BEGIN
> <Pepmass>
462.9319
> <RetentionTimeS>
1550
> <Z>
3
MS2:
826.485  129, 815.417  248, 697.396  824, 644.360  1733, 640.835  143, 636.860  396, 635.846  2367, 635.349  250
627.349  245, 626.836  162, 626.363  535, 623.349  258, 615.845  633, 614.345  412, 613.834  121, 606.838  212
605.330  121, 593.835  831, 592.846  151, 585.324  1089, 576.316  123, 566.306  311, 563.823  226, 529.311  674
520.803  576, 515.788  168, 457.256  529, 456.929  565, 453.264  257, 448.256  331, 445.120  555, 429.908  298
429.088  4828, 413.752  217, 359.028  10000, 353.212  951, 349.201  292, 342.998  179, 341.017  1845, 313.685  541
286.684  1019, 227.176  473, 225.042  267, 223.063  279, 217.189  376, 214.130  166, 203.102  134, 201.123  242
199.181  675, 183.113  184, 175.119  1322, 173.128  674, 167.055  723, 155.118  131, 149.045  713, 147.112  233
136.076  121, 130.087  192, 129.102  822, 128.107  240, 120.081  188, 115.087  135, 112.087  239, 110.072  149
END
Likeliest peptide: VTELRSELQRR - confident
Elemental formula: C57H103N21O19
Bond coverage: 5 of 10
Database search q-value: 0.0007
Precursor neutral mass: 1385.774 Da
Stretches of unproven order: L4-E7, L8-R10
Annotation:
112.087,immonium R-NH3
173.128,a2
175.119,y1
183.113,b2-H2O
201.123,b2
286.684,y4++
353.212,y8+++
429.908,y10+++
456.929,p-H2O+++
457.256,p-NH3+++
520.803,y8-NH3++
529.311,y8++
585.324,y9-NH3++
593.835,y9++
606.838,b10++
635.349,y10-H2O++
635.846,y10-NH3++
644.360,y10++
815.417,b7

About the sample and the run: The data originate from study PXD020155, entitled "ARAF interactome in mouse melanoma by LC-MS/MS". Biological source: Mus musculus. The sample: strain: NRAS-mutated mouse melanoma cells; material: cultured melanoma cells; medium: HAM F-12 with 10% fetal bovine serum; extract: anti-ARAF immunoprecipitation, on-bead tryptic digest. Protease for the digest: trypsin. Precursors were fragmented using HCD; instrument: Q Exactive HF-X.